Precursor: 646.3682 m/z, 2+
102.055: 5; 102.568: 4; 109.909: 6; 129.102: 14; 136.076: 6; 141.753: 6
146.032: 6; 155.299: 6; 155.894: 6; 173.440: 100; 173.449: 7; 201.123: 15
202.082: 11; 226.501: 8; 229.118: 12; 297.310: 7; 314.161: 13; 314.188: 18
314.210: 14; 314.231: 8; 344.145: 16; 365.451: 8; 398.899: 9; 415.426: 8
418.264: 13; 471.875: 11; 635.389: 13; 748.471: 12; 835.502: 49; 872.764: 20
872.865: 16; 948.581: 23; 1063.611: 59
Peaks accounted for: y5 635.389, y6 +L 748.471, y7 +S 835.502, y8 +L 948.581, y9 +D 1063.611, b2 +VE 229.118, b3 +D 344.145, a2 201.123, imm. E 102.055
Assignment: VEDLSLIFTRV, probability 0.99
Elemental formula: C59H98N14O18
Monoisotopic mass: 1290.7184 Da
Error: +2.7 ppm
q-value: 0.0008
Source protein: Nucleolar MIF4G domain-containing protein 1 (NOM1, Q5C9Z4)
Protein positions: 794-804
Organism: Homo sapiens

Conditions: Sample from Homo sapiens. Digestion enzyme: none used. Instrument used: Orbitrap Fusion.